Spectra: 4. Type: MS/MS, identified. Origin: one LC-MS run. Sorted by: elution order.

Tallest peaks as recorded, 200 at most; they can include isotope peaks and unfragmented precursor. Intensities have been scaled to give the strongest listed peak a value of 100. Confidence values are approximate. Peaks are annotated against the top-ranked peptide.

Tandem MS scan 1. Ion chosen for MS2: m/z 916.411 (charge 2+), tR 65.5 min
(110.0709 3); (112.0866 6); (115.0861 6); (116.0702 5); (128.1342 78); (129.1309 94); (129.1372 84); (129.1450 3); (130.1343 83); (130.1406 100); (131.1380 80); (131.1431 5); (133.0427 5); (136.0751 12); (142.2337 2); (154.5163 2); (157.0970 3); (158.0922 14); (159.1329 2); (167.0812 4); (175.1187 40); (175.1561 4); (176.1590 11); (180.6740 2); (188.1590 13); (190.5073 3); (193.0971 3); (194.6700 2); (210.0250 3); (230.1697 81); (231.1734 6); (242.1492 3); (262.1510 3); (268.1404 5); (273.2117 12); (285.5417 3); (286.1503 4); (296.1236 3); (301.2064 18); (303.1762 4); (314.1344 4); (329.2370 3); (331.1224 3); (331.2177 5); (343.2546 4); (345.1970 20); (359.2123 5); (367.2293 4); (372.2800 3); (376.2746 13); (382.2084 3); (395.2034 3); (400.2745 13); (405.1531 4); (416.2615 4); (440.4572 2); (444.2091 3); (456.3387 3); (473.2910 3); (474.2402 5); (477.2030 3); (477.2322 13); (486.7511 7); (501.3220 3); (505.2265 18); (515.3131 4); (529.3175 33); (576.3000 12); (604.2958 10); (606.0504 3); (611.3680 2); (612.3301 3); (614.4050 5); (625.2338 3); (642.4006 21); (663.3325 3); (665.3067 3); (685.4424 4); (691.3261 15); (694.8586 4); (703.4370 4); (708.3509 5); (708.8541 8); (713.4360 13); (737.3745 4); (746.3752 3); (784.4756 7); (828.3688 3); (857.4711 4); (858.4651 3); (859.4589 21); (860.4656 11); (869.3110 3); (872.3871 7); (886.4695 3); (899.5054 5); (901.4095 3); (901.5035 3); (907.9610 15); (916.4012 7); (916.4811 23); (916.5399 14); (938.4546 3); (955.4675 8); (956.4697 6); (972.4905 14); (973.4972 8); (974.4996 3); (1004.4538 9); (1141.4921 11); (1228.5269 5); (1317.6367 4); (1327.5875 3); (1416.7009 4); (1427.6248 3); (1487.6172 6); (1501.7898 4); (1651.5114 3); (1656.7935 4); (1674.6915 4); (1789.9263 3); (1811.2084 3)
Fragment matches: imm(R-NH3) (112.0866), reporter ion (128.1342), reporter ion (129.1309), reporter ion (129.1372), reporter ion (129.1450), reporter ion (130.1343), reporter ion (130.1406), reporter ion (131.1380), reporter ion (131.1431), imm(C(cam)) (133.0427), imm(Y) (136.0751), y1-NH3 (158.0922), y1 (175.1187), intact tag (230.1697), intact tag+i (231.1734), y2 (262.1510), internal-PSE-H2O (296.1236), internal-PSE (314.1344), b1 (345.1970), y3-NH3 (405.1531), a2 (477.2322), b2 (505.2265), a3 (576.3000), b3 (604.2958), a4 (663.3325), y6 (665.3067), b4 (691.3261), y7 (828.3688), b7 (1004.4538), y10 (1141.4921), y11 (1228.5269), y12 (1327.5875), y13 (1487.6172)
Proposed sequence: [TMT6plex]-DC[Carbamidomethyl]VSPSEYTAAC[Carbamidomethyl]SR
Posterior probability: 99%
Probably mixed in: [TMT6plex]-ERNVEDLSGGELQR [z=2] - y2 (303.1762), y3 (416.2615), b2 (515.3131), y7 (746.3752), b5 (857.4711), y8 (859.4589), b6 (972.4905)

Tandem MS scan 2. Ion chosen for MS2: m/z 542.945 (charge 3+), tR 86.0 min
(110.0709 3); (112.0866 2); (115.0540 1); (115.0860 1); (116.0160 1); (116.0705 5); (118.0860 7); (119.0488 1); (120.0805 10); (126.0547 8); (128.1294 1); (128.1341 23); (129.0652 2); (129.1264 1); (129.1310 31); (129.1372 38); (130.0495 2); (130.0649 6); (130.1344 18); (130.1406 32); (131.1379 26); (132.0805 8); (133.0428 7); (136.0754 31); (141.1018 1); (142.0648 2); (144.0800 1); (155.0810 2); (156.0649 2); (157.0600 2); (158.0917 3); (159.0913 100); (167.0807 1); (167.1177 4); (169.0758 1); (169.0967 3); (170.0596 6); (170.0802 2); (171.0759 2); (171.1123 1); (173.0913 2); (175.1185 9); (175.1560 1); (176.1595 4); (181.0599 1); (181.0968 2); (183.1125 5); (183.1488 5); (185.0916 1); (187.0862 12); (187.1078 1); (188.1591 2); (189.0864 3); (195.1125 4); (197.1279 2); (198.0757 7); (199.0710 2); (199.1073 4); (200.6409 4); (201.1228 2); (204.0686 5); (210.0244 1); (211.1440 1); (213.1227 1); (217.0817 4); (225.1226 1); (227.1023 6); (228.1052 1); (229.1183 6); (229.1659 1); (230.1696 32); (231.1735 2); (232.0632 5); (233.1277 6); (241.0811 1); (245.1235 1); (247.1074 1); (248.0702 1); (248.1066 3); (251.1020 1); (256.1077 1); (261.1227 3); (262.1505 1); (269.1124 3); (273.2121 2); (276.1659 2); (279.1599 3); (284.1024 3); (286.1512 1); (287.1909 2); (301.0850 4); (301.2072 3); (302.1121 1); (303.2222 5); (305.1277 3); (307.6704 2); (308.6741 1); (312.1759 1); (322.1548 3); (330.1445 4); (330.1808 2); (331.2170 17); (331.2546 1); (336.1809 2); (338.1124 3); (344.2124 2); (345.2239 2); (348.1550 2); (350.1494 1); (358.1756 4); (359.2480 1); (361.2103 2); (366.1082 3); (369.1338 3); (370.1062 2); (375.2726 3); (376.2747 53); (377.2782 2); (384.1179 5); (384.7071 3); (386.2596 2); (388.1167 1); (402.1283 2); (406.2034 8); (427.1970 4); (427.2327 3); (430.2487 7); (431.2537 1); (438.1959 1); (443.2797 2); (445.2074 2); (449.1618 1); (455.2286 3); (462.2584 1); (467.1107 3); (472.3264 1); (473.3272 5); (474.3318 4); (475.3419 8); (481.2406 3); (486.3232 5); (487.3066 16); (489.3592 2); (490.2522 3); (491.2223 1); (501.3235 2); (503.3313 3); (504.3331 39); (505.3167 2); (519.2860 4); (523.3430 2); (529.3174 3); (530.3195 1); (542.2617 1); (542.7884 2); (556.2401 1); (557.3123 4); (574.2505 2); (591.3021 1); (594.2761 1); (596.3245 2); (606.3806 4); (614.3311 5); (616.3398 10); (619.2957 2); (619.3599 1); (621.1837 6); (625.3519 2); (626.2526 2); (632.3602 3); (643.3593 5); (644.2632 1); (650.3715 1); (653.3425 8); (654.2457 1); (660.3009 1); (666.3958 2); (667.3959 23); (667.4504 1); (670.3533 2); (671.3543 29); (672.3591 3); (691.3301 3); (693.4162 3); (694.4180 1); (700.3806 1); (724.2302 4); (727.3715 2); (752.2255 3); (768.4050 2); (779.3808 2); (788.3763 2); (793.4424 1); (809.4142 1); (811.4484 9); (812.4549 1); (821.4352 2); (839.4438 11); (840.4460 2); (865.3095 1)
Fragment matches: y1 (118.0860), reporter ion (128.1294), reporter ion (128.1341), reporter ion (129.1264), reporter ion (129.1310), reporter ion (129.1372), reporter ion (130.1344), reporter ion (130.1406), reporter ion (131.1379), imm(Y) (136.0754), y2-H2O (229.1183), intact tag (230.1696), intact tag+i (231.1735), a1 (303.2222), b1 (331.2170), a3 (529.3174), a3+i (530.3195), b3 (557.3123), y5 (594.2761), b4-H2O (596.3245), b4 (614.3311), a5 (643.3593), b5-H2O (653.3425), b5 (671.3543), b5+i (672.3591), y6 (691.3301), b6 (768.4050), y7 (788.3763), a7 (811.4484), a7+i (812.4549), b7-H2O (821.4352), b7 (839.4438), b7+i (840.4460)
Proposed sequence: [TMT6plex]-TPEGGPAPPPYSEV
Posterior probability: 99%

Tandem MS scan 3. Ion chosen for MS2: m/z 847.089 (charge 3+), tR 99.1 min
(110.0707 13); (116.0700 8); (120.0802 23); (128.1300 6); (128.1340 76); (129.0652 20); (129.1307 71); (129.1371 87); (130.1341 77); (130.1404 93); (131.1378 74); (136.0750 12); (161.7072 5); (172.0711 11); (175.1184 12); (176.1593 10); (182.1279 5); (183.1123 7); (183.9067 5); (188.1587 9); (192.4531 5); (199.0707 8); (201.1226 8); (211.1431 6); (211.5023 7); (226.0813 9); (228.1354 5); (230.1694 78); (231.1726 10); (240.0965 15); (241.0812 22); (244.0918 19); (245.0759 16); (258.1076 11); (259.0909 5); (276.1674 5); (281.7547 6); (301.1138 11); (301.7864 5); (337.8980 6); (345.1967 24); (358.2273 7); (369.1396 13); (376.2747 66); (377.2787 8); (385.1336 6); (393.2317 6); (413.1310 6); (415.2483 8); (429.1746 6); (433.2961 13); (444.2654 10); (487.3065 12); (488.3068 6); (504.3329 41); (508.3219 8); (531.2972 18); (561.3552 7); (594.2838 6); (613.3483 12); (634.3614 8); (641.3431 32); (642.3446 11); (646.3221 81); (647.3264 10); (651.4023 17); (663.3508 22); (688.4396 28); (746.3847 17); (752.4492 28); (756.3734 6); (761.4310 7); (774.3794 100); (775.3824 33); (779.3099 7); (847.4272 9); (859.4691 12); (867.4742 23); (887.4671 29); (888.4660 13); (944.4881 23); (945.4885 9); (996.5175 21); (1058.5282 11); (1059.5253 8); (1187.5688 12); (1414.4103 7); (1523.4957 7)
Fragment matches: imm(F) (120.0802), reporter ion (128.1300), reporter ion (128.1340), reporter ion (129.1307), reporter ion (129.1371), reporter ion (130.1341), reporter ion (130.1404), reporter ion (131.1378), internal-GN (172.0711), internal-QV (228.1354), intact tag (230.1694), intact tag+i (231.1726), internal-EQ-H2O (240.0965), internal-EE-H2O (241.0812), internal-DQ (244.0918), internal-ED (245.0759), internal-EQ (258.1076), internal-EE (259.0909), internal-GNE (301.1138), b1 (345.1967), y1 (376.2747), y1+i (377.2787), b2 (444.2654), y2-NH3 (487.3065), y2-NH3+i (488.3068), y2 (504.3329), b3 (531.2972), b4 (646.3221), b4+i (647.3264), y3 (651.4023), a5 (746.3847), y4 (752.4492), b5-H2O (756.3734), b5 (774.3794), b5+i (775.3824), a6 (859.4691), y5 (867.4742), b6 (887.4671), b6+i (888.4660), b7 (944.4881), b7+i (945.4885), y6 (996.5175), b8 (1058.5282), b8+i (1059.5253), b9 (1187.5688)
Proposed sequence: [TMT6plex]-DVSDQIGNEEQVEDTFQK[TMT6plex]
Posterior probability: 99%

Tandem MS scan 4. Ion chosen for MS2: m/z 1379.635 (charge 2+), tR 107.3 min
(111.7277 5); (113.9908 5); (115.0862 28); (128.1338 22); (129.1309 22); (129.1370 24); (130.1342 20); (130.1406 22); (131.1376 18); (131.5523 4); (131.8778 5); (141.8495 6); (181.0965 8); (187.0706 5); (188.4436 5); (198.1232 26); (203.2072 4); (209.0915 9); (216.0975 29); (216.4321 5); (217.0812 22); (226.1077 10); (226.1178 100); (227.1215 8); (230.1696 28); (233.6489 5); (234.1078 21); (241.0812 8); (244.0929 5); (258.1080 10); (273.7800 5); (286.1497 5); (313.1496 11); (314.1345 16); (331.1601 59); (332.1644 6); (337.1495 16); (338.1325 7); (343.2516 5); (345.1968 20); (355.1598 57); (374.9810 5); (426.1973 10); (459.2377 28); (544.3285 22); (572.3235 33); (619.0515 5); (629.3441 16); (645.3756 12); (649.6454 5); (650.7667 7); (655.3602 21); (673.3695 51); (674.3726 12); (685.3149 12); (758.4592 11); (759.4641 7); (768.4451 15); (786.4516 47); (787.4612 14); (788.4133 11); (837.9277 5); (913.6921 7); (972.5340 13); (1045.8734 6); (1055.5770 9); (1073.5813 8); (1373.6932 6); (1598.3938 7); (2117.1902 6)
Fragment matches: reporter ion (128.1338), reporter ion (129.1309), reporter ion (129.1370), reporter ion (130.1342), reporter ion (130.1406), reporter ion (131.1376), internal-AD (187.0706), internal-PQ-CO (198.1232), y2-H2O (216.0975), y2-NH3 (217.0812), internal-PQ (226.1178), internal-PQ+i (227.1215), intact tag (230.1696), y2 (234.1078), internal-EGG (244.0929), internal-QE (258.1080), y3-H2O (313.1496), y3-NH3 (314.1345), y3 (331.1601), y3+i (332.1644), internal-PQE-H2O (337.1495), b1 (345.1968), internal-PQE (355.1598), internal-EAPQ (426.1973), b2 (459.2377), a3 (544.3285), b3 (572.3235), a4 (645.3756), b4-H2O (655.3602), b4 (673.3695), b4+i (674.3726), y6 (685.3149), a5 (758.4592), a5+i (759.4641), b5-H2O (768.4451), b5 (786.4516), b5+i (787.4612), b6 (972.5340), b7-H2O (1055.5770), b7 (1073.5813), b10 (1373.6932)
Proposed sequence: [TMT6plex]-DNLTLWTADNAGEEGGEAPQEPQS
Posterior probability: 90%

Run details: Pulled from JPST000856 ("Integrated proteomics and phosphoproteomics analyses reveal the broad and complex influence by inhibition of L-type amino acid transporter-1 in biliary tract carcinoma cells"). Sample species: Homo sapiens. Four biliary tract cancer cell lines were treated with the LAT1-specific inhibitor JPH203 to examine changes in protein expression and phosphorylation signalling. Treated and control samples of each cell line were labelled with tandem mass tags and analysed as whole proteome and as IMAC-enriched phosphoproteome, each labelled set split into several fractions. enzyme=trypsin. The instrument in this experiment was Q Exactive.